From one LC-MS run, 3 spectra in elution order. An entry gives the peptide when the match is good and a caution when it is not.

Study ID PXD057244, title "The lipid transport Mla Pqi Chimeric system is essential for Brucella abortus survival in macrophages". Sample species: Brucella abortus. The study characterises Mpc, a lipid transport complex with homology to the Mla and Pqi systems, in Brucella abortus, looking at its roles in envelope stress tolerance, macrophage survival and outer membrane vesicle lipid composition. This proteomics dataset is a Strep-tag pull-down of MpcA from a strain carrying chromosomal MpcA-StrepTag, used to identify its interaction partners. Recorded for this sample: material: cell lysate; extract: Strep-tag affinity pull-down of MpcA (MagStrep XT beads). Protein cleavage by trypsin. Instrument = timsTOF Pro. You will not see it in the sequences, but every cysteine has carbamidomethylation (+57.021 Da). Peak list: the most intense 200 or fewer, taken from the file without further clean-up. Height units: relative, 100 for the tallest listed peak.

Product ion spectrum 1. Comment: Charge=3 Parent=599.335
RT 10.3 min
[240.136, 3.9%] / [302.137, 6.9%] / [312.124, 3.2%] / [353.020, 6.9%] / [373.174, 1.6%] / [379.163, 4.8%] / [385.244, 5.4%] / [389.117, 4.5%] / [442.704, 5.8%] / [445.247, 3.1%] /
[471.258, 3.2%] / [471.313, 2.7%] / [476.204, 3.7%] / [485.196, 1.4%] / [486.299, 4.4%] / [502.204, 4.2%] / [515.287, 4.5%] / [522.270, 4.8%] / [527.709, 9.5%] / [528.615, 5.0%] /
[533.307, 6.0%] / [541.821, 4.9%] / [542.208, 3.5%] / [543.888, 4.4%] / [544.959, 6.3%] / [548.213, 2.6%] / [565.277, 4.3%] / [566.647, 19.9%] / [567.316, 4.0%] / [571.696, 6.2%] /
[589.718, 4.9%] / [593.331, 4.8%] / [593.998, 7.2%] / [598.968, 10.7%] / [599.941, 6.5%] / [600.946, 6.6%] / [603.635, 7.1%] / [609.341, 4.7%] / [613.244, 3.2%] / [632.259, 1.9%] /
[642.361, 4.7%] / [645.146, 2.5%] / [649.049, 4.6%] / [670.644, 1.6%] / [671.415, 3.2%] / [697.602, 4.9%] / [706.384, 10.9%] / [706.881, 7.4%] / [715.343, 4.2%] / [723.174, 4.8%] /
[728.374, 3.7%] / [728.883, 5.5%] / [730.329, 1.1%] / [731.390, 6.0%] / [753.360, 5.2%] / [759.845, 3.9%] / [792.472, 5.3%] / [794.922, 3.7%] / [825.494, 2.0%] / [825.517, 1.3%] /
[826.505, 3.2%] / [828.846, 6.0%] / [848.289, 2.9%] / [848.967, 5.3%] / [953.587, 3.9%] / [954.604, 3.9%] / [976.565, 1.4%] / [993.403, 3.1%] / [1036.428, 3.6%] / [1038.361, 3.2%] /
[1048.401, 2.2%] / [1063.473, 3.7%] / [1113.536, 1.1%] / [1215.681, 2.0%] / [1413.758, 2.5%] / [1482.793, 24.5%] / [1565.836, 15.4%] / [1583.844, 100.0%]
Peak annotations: no ion series assigned
Best hit: none found

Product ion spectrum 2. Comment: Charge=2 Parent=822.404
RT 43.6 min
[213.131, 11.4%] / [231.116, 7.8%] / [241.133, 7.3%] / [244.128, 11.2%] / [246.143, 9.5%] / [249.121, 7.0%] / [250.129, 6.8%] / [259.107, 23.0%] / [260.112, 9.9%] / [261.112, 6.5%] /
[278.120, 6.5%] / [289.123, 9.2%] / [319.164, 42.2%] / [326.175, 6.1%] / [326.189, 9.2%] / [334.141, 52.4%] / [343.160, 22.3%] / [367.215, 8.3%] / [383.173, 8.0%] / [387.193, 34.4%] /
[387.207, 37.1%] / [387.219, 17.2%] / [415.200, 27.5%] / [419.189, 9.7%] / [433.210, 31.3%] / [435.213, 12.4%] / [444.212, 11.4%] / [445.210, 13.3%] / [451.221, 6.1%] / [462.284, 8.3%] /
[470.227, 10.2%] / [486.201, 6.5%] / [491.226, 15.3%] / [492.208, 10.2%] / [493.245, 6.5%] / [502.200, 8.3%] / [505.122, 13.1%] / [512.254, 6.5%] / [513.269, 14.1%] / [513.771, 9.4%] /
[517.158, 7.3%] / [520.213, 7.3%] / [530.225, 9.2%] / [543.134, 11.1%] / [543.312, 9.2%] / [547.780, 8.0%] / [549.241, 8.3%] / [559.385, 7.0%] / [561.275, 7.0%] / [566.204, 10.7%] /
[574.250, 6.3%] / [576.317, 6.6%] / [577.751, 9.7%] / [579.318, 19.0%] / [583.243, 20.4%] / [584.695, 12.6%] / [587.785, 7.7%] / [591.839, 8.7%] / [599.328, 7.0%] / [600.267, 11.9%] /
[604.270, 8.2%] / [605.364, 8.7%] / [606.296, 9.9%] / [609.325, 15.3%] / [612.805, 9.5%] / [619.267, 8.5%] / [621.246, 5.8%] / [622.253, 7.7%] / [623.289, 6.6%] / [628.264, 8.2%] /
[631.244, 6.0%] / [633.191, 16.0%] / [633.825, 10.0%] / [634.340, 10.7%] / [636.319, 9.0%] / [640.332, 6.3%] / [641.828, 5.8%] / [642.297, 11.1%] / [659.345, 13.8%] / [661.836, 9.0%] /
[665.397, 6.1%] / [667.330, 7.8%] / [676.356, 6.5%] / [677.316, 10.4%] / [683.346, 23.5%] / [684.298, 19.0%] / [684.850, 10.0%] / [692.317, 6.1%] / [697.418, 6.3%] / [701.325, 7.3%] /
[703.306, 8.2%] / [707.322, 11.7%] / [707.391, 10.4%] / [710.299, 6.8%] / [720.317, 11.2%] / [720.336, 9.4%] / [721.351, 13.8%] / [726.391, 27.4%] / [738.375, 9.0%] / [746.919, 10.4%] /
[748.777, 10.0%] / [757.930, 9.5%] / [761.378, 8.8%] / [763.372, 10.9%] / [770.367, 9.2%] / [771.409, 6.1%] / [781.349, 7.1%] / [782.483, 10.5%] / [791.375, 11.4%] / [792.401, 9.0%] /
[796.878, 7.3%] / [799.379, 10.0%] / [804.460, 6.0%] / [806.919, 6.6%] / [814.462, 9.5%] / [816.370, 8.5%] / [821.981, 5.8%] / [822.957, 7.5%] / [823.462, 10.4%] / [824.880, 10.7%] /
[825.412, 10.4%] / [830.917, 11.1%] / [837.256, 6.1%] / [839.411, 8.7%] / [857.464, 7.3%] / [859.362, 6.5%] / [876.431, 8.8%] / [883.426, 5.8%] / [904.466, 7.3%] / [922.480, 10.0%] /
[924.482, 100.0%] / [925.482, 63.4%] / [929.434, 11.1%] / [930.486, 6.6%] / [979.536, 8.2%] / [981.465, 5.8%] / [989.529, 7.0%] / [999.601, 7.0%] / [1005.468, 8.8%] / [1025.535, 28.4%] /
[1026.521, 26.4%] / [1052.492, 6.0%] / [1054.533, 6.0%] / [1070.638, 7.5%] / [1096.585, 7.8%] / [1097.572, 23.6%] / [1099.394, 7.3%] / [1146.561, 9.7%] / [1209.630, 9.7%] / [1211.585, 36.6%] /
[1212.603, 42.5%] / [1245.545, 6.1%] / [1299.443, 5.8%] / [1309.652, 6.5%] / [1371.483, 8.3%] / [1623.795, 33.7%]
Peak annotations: no ion series assigned
Best hit: no peptide assigned

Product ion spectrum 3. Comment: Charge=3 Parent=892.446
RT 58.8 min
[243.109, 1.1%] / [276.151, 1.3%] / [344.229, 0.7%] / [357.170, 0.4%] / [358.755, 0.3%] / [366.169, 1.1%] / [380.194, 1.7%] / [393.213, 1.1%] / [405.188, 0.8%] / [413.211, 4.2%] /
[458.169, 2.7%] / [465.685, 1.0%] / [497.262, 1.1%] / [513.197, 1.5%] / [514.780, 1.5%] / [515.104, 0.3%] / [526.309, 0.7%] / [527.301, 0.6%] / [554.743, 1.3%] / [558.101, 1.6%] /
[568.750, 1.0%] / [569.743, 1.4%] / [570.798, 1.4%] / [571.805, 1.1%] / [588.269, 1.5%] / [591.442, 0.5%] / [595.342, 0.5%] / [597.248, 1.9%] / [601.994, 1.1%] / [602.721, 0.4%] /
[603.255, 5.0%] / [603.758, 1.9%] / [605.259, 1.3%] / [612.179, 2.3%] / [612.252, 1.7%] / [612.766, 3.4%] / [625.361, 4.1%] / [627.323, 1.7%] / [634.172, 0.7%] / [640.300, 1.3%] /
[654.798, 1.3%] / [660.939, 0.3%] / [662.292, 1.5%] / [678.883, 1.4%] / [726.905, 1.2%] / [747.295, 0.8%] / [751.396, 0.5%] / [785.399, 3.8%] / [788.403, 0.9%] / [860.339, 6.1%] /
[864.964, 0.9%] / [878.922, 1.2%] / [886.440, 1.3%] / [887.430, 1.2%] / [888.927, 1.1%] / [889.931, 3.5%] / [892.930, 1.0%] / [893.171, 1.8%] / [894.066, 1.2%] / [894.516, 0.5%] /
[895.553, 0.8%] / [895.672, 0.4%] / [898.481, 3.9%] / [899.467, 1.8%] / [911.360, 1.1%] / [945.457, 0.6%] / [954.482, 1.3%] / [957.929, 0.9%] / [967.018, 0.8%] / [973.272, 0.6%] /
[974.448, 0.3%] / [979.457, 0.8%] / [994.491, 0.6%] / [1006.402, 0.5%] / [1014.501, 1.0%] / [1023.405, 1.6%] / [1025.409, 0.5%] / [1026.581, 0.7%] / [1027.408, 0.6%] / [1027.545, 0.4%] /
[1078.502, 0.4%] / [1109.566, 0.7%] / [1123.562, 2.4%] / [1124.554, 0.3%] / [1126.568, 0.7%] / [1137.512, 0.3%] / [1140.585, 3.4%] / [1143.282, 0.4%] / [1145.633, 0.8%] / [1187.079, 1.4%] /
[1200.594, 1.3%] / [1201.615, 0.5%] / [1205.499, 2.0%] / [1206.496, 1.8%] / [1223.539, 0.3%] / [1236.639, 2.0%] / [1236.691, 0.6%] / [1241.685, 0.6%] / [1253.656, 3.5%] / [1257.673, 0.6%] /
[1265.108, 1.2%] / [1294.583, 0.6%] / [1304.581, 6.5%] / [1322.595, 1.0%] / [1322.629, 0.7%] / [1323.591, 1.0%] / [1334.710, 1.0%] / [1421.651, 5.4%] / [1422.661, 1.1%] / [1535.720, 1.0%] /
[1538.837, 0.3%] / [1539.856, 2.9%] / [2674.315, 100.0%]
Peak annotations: no ion series assigned
Best hit: not identified
Seems to contain ions of: RMPCAEDYLSVVLNQLCVLHEK, 3+, precursor 892.11. Ions: y6 at 785.399, b7 at 860.339, y7 at 898.481, b8 at 1023.405, y9 at 1140.585, b11 at 1322.595, b12 at 1421.651, y13 at 1538.837